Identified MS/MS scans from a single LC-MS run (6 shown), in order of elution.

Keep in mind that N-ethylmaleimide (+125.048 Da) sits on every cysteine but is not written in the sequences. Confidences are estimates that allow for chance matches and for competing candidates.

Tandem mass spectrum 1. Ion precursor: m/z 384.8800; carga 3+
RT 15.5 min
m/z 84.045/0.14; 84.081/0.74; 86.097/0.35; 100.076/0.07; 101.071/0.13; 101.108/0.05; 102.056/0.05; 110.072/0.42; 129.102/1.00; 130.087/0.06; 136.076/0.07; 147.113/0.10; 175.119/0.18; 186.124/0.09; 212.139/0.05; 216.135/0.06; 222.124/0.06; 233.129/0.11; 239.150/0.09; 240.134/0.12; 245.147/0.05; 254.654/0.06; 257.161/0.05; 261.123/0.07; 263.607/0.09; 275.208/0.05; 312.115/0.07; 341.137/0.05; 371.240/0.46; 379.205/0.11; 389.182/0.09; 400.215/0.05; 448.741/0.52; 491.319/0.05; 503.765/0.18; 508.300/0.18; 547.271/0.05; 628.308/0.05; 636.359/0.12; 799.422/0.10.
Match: KQPYQHPVR [99%]
Monoisotopic mass: 1151.6200 Da | Intensity explained: 63% | Precursor neutral mass: 1151.618 Da
Explained peaks: 84.045 Imm-Q-17, 84.081 Imm-K-17, 101.071 Imm-Q, 101.108 a1, 110.072 Imm-H, 136.076 Imm-Y, 175.119 y1, 186.124 y3^2+, 233.129 internal PY-28, 239.150 b2-18, 240.134 b2-17, 254.654 y4^2+, 257.161 b2, 261.123 internal PY, 371.240 y3, 379.205 parent-17^3+, 389.182 internal QPY, 400.215 y6^2+, 448.741 y7^2+, 508.300 y4, 628.308 b5-17, 636.359 y5, 799.422 y6

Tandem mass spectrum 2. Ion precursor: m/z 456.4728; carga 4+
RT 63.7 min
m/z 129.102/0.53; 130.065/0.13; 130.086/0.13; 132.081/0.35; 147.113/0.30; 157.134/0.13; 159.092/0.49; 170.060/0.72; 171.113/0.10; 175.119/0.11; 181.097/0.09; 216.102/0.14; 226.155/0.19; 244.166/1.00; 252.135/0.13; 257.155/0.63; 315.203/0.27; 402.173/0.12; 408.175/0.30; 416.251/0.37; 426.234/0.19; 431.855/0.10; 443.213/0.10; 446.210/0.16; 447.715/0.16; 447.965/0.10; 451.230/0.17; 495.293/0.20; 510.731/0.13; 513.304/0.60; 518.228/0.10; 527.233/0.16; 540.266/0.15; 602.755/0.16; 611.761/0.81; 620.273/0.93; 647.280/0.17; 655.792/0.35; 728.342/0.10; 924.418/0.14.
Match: WEAERVHESDAPTAPK [90%]
Monoisotopic mass: 1821.8646 Da | Intensity explained: 65% | Precursor neutral mass: 1821.862 Da
Explained peaks: 129.102 y1-18, 130.086 y1-17, 147.113 y1, 159.092 Imm-W, 226.155 y2-18, 244.166 y2, 257.155 y5^2+, 315.203 y3, 416.251 y4, 446.210 b7-17^2+, 495.293 y5-18, 510.731 b8-17^2+, 513.304 y5, 611.761 b10-17^2+, 620.273 b10^2+, 647.280 b11-17^2+, 655.792 b11^2+

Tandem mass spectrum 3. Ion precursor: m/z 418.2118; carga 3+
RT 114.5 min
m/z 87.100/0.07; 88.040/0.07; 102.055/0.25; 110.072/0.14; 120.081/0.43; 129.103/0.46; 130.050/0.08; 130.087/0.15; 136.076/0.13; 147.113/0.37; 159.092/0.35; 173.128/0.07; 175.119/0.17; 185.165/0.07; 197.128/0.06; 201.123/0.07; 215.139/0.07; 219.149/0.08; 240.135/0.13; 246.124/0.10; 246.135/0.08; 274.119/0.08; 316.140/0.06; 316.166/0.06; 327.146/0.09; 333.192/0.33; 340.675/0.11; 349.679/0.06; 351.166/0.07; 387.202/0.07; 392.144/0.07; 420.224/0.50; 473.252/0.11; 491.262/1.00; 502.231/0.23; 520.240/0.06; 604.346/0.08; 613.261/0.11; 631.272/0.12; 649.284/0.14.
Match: EKFDELASWK [99%]
Monoisotopic mass: 1251.6136 Da | Intensity explained: 78% | Precursor neutral mass: 1251.614 Da
Explained peaks: 88.040 Imm-D, 102.055 a1, 120.081 Imm-F, 129.103 y1-18, 130.087 y1-17, 147.113 y1, 159.092 Imm-W, 240.135 b2-18, 246.124 internal SW-28, 246.135 y4^2+, 274.119 internal SW, 316.140 b5-18^2+, 316.166 y2-17, 333.192 y2, 387.202 b3-18, 392.144 internal FDE, 420.224 y3, 473.252 y4-18, 491.262 y4, 502.231 b4-18, 520.240 b4, 604.346 y5, 631.272 b5-18, 649.284 b5

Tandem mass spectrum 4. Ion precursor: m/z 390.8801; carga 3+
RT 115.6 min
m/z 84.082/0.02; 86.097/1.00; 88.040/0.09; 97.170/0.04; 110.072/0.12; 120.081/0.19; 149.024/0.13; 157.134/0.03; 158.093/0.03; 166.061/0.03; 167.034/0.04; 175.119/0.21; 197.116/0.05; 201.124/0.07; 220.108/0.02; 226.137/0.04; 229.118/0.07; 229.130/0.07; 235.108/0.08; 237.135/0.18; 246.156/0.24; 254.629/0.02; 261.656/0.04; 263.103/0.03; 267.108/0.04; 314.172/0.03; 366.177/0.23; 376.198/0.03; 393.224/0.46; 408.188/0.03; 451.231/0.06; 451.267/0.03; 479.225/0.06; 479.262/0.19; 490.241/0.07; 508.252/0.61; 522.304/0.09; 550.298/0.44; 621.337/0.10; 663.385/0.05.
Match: VHELALDFAR [99%]
Monoisotopic mass: 1169.6193 Da | Intensity explained: 91% | Precursor neutral mass: 1169.618 Da
Explained peaks: 86.097 Imm-L/I, 88.040 Imm-D, 110.072 Imm-H, 120.081 Imm-F, 158.093 y1-17, 175.119 y1, 197.116 y3^2+, 201.124 internal LD-28, 229.118 internal LD, 229.130 y2-17, 235.108 internal DF-28, 237.135 b2, 246.156 y2, 254.629 y4^2+, 263.103 internal DF, 267.108 internal HE, 314.172 internal ELA, 366.177 b3, 376.198 y3-17, 393.224 y3, 451.231 internal HELA, 451.267 a4, 479.262 b4, 490.241 y4-18, 508.252 y4, 522.304 a5, 550.298 b5, 621.337 y5, 663.385 b6

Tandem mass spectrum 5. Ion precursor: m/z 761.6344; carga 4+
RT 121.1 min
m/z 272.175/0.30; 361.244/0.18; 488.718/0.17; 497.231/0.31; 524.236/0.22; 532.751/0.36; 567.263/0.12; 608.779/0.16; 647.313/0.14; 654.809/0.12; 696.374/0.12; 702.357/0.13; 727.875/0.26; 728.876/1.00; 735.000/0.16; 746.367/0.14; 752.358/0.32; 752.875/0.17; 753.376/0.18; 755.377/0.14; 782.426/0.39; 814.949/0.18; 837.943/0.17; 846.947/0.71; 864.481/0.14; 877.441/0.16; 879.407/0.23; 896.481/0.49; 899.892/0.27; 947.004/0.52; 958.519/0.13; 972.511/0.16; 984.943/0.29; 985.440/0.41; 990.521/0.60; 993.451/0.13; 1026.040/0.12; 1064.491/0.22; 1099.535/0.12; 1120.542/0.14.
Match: WLQHQGENASTVETQTLM[+15.9949]KNEIQTLK [90%]
Monoisotopic mass: 3042.5080 Da | Intensity explained: 55% | Precursor neutral mass: 3042.508 Da
Explained peaks: 272.175 a2, 361.244 y3, 488.718 b8-17^2+, 497.231 b8^2+, 524.236 b9-17^2+, 532.751 b9^2+, 567.263 b10-18^2+, 782.426 y13^2+, 814.949 y14-64^2+, 837.943 y14-18^2+, 846.947 y14^2+, 864.481 y15-64^2+, 879.407 b7, 896.481 y15^2+, 947.004 y16^2+, 958.519 y17-64^2+, 990.521 y17^2+, 993.451 b8, 1026.040 y18^2+, 1064.491 b9

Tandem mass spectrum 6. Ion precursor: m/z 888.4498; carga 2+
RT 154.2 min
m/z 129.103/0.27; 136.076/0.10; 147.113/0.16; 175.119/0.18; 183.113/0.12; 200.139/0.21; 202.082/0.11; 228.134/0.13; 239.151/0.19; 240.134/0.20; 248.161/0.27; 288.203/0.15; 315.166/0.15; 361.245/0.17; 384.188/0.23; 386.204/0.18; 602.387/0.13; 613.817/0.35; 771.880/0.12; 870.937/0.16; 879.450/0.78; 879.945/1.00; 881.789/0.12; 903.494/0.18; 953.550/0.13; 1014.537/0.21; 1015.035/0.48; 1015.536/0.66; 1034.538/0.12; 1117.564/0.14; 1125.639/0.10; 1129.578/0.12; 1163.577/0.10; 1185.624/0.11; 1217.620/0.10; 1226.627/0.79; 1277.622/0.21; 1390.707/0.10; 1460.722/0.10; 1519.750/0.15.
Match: QKEINEMWDQIITK [99%]
Monoisotopic mass: 1774.8924 Da | Intensity explained: 49% | Precursor neutral mass: 1774.885 Da
Explained peaks: 129.103 y1-18, 147.113 y1, 200.139 internal IN-28, 228.134 internal IN, 239.151 b2-18, 240.134 b2-17, 248.161 y2, 361.245 y3, 386.204 b3, 602.387 y5, 879.450 parent-18^2+, 879.945 parent-17^2+, 903.494 y7, 1034.538 y8, 1163.577 y9, 1277.622 y10, 1390.707 y11, 1519.750 y12

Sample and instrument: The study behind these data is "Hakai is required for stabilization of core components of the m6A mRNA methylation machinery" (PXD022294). This sample is of Drosophila melanogaster origin. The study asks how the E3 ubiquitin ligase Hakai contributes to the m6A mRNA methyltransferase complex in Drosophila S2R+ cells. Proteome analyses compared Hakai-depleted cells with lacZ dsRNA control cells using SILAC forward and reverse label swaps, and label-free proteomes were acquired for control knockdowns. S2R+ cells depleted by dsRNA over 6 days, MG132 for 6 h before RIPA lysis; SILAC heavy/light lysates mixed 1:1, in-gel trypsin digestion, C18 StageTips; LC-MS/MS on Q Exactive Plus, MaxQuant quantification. Recorded for this sample: strain: S2R+; material: cells; genotype: control knockdown (lacZ dsRNA). The digestion used trypsin. Precursors were fragmented using HCD; instrument: Q Exactive Plus.